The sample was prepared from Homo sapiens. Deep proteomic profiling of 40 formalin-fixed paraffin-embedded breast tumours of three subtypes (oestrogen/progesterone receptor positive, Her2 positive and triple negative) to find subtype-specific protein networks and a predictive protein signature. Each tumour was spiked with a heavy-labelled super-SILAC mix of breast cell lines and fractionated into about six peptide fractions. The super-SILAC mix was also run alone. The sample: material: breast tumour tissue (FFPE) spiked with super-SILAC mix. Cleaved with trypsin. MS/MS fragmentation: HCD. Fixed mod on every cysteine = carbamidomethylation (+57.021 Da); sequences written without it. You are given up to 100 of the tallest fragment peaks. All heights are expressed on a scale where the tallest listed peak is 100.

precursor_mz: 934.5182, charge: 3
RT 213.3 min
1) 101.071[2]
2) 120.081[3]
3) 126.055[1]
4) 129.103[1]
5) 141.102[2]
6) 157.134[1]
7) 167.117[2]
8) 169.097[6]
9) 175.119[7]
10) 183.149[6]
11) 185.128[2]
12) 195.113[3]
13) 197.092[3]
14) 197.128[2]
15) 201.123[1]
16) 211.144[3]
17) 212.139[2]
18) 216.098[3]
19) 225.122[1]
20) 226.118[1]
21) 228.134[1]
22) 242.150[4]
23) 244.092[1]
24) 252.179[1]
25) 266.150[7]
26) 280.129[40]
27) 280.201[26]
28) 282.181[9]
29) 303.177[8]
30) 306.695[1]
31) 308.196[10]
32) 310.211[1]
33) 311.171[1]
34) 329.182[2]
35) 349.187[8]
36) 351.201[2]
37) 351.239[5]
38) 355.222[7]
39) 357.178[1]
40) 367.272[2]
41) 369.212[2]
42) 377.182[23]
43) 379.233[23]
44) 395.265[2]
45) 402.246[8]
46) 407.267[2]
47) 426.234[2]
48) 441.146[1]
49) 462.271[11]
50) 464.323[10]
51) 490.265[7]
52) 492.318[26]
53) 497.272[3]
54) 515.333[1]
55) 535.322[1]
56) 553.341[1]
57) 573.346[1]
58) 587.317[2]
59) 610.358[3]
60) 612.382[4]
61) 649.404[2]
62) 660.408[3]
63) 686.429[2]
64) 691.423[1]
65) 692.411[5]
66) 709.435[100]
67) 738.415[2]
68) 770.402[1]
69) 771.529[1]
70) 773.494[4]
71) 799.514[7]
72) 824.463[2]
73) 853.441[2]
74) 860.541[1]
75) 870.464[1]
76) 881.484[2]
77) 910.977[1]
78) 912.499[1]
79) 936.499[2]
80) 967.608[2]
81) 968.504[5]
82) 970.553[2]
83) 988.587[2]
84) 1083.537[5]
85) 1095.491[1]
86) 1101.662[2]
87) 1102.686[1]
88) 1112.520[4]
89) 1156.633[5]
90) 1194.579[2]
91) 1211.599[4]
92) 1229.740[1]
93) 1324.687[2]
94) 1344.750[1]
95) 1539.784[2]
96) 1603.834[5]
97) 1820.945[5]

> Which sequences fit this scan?
(-17.03)-QAPPLPPALIPALSQLQDSGDPPLVQR (prob. 99%)

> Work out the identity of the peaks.
  101.071 immonium Q
  141.102 internal AP-28
  157.134 internal AL-28
  167.117 internal PP-28
  169.097 internal AP
  175.119 y1
  183.149 internal PL-28
  185.128 internal AL
  195.113 internal PP
  201.123 internal LS
  211.144 internal PL
  216.098 internal SQ
  228.134 internal VQ
  242.150 internal QL
  244.092 internal QD
  266.150 internal APP
  280.129 b3
  282.181 internal PAL
  303.177 y2
  306.695 y5^2
  308.196 internal PPL
  310.211 internal PLV
  311.171 internal LSQ-18
  329.182 internal LSQ
  349.187 a4
  355.222 y6^2
  357.178 internal LQD
  369.212 internal PALS
  377.182 b4
  379.233 internal APPL
  395.265 internal PALI
  402.246 y3
  407.267 internal PPLV
  462.271 a5
  490.265 b5
  492.318 internal PPALI
  497.272 internal PALSQ
  515.333 y4
  535.322 internal PPLVQ
  587.317 b6
  610.358 internal PALSQL
  612.382 y5
  692.411 y6-17
  709.435 y6
  824.463 y7
  853.441 y16-18^2
  881.484 y8
  910.977 y17^2
  1083.537 y10
  1156.633 y22^2
  1194.579 y11-17
  1211.599 y11
  1324.687 y12
  1539.784 y14
  1820.945 y17

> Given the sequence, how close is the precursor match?
Theoretical m/z 934.5114; mass error +7.3 ppm.

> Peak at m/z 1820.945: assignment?
Ion: y17. m/z: 1820.945. Corresponds to the last 17 residues (PALSQLQDSGDPPLVQR), charge 1+.